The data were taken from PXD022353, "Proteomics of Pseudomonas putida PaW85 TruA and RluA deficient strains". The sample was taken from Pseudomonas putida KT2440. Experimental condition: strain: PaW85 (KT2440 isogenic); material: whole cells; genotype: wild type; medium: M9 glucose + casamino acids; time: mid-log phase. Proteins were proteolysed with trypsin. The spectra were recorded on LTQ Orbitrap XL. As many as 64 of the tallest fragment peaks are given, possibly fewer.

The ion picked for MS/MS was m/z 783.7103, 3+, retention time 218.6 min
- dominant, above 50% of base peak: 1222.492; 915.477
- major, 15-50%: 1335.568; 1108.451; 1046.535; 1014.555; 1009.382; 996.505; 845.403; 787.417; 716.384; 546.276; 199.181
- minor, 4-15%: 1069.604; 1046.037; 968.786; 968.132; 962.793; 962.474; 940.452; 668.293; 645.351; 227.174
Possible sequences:
1. C[Pyro-carbamidomethyl]LEHGWGGEVNLVQAAVHYAR - 0.35
Peak assignments: y4 = 546.276; y5 = 645.351; b12^2 = 668.293; y6 = 716.384; y7 = 787.417; y8 = 915.477; b9 = 1009.382; y9 = 1014.555; b10 = 1108.451; b11 = 1222.492; b12 = 1335.568